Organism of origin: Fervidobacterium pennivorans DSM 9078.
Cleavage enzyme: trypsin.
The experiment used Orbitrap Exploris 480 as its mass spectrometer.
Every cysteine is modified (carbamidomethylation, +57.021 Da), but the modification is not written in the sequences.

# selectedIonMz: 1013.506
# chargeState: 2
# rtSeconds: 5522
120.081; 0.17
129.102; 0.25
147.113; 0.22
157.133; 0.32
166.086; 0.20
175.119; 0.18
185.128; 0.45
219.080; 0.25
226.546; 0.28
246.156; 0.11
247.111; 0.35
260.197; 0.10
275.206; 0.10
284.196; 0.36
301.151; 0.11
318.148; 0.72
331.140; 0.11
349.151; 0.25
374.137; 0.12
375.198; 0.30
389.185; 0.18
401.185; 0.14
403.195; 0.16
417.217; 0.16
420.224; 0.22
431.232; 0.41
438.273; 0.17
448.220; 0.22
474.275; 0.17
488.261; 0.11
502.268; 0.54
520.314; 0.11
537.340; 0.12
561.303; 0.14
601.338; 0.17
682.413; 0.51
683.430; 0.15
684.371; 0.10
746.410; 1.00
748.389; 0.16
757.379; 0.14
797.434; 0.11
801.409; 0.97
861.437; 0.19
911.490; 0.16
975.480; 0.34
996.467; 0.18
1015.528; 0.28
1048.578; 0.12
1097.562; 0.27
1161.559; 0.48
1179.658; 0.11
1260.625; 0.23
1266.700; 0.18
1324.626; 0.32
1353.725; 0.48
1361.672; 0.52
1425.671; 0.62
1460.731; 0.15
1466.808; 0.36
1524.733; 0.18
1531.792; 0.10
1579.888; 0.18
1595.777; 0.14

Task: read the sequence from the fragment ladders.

The precursor has m/z 1013.506 and charge 2+, which gives a neutral mass of 2024.997 Da.

Take water plus a proton (19.018) as the start and read the y series from the C-terminus:
y1 147.113: +128.095 = K
y2 260.197: +113.084 = L/I
y4 520.314: +260.117 = tentatively L/I + M(+15.99), or P + Y, order unknown
y6 746.410: +226.096 = tentatively E + P, order unknown
y7 861.437: +115.027 = D
y8 975.480: +114.043 = N
y9 1161.559: +186.079 = W
y10 1324.626: +163.067 = Y
y11 1425.671: +101.045 = T
y12 1524.733: +99.062 = V
y13 1595.777: +71.044 = A
Beyond the last y ion, up to the whole peptide (MH+): 430.23 = a gap, left open

The b-ion series, read from the N-terminus, with a start of 1.007 (one proton):
b2 185.128: +184.121 = tentatively A + L/I, order unknown
b3 284.196: +99.068 = V
b4 431.232: +147.036 = M(+15.99)
b5 502.268: +71.036 = A
b6 601.338: +99.070 = V

These singly charged ions give only part of the sequence: <gap 184.121>VM(+15.99)AVTYWND<gap 226.096><gap 260.117>LK. L stands for leucine or isoleucine, which have the same mass.

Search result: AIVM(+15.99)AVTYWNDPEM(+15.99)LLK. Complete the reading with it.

- AI: calculated 184.121, observed 184.121
- PE: calculated 226.095, observed 226.096
- M(+15.99)L: calculated 260.119, observed 260.117
The peptide's calculated mass is 2024.995 Da.

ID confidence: near certain, 99%
Annotation:
  147.11 y1 +K
  260.20 y2 +L
  520.31 y4 +M(+15.99)L
  746.41 y6 +PE
  861.44 y7 +D
  975.48 y8 +N
  1161.56 y9 +W
  1324.63 y10 +Y
  1425.67 y11 +T
  1524.73 y12 +V
  1595.78 y13 +A
  185.13 b2 +AI
  284.20 b3 +V
  431.23 b4 +M(+15.99)
  502.27 b5 +A
  601.34 b6 +V
  129.10 y1-H2O
  682.41 y6-CH4SO
  797.43 y7-CH4SO
  1097.56 y9-CH4SO
  1260.63 y10-CH4SO
  1361.67 y11-CH4SO
  1460.73 y12-CH4SO
  438.27 b5-CH4SO
  537.34 b6-CH4SO
  684.37 b7-H2O
  157.13 a2
  474.28 a5
  318.15 internal VM(+15.99)A
  374.14 internal PEM(+15.99)
  417.22 internal VM(+15.99)AV